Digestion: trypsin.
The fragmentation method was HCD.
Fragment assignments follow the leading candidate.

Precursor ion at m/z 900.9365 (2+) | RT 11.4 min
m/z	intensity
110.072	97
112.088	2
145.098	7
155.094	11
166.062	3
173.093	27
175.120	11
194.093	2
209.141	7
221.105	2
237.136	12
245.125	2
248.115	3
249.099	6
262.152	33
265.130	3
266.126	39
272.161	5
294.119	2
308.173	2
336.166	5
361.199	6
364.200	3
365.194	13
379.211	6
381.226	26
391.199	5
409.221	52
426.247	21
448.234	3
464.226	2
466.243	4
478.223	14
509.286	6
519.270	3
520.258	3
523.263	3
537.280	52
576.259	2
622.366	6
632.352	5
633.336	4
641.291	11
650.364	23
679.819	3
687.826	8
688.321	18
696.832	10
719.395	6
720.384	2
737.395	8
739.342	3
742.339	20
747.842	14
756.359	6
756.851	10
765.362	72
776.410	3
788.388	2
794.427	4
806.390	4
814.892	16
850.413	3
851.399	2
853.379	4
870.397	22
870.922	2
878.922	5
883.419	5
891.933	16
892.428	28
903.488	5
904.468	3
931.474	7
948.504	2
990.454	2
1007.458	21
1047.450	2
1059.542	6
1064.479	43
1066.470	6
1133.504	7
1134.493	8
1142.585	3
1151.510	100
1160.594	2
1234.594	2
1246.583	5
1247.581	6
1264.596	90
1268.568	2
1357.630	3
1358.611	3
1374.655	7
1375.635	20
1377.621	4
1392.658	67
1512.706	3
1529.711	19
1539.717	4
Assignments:
- 110.072: imm(H)
- 112.088: imm(R-NH3)
- 145.098: a2+
- 173.093: b2+
- 175.120: y1+
- 209.141: int. VH-CO
- 237.136: int. VH
- 245.125: y2-NH3+
- 262.152: y2+
- 266.126: int. HQ
- 272.161: b3+
- 308.173: int. AVH
- 365.194: int. VHQ
- 379.211: int. HQL
- 381.226: a4+
- 391.199: y3+
- 409.221: b4+
- 466.243: b9++
- 478.223: y4+
- 509.286: a5+
- 519.270: b5-H2O+
- 520.258: b5-NH3+
- 537.280: b5+
- 576.259: y10++
- 622.366: a6+
- 632.352: b6-H2O+
- 633.336: b6-NH3+
- 641.291: y5+
- 650.364: b6+
- 687.826: y12-H2O++
- 688.321: y12-NH3++
- 696.832: y12++
- 737.395: b7+
- 742.339: y6+
- 756.359: y13-H2O++
- 756.851: y13-NH3++
- 765.362: y13++
- 776.410: b8-H2O+
- 806.390: y14-NH3++
- 814.892: y14++
- 850.413: y15++
- 853.379: y7-NH3+
- 870.397: y7+
- 891.933: p-H2O++
- 892.428: p-NH3++
- 903.488: a9+
- 931.474: b9+
- 1007.458: y8+
- 1047.450: y9-NH3+
- 1059.542: b10+
- 1064.479: y9+
- 1133.504: y10-H2O+
- 1134.493: y10-NH3+
- 1151.510: y10+
- 1160.594: b11+
- 1246.583: y11-H2O+
- 1247.581: y11-NH3+
- 1264.596: y11+
- 1374.655: y12-H2O+
- 1375.635: y12-NH3+
- 1392.658: y12+
- 1529.711: y13+
- 1539.717: b14+
What it could be:
  TAVHQLSGHQTYSESR - 99%
Mods: none
Chemical formula: C75H117N25O27
Error: +1.9 ppm
Intensity explained: 88%
Cleavages seen: 15 of 15
Neutral mass: 1799.858 Da